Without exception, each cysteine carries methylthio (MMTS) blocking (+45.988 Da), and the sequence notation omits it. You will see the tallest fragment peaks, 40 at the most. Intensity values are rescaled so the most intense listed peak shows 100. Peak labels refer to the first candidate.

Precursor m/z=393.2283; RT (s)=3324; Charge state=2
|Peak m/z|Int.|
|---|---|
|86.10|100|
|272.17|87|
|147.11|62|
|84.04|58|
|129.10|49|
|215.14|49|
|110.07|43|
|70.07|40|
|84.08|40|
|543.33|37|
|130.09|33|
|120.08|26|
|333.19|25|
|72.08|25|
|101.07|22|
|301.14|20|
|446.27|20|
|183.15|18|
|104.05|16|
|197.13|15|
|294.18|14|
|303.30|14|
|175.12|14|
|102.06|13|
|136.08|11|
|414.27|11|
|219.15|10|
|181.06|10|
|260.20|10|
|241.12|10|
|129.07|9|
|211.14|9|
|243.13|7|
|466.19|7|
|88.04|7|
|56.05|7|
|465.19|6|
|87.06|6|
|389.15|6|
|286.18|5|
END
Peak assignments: 175.12 (y1), 333.19 (y3), 446.27 (y4), 543.33 (y5), 272.17 (y5 2+), 243.13 (b2), 102.06 (a1), 215.14 (a2), 183.15 (internal LP-CO), 211.14 (internal LP), 70.07 (imm(P)), 84.04 (imm(E-H2O)), 86.10 (imm(L/I))
Candidate sequences: {"ELPLASR": 0.95}
Molecular formula: C34H60N10O11; Calculated mass: 784.4443 Da; Precursor mass error: -2.9 ppm; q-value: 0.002; Protein match: ATP-dependent RNA helicase SUPV3L1, mitochondrial (Supv3l1, Q80YD1); Position in protein: 730-736; Protein's organism: Mus musculus; Measured neutral mass: 784.442 Da; Order not fixed by the main ion series: E1-L2, A5-S6

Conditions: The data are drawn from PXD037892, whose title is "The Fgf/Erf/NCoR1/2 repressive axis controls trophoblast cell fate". The sample was obtained from Mus musculus. The sample: strain: TSGFP trophoblast stem cell line; material: trophoblast stem cells; genotype: Tbl1x-3xFlag overexpression; treatment: PD0325901; dose: 3 µM; extract: anti-FLAG co-immunoprecipitation of nuclear extract, on-bead digest; method: Q Exactive HF. Cleavage enzyme: trypsin. The data were collected using HCD fragmentation.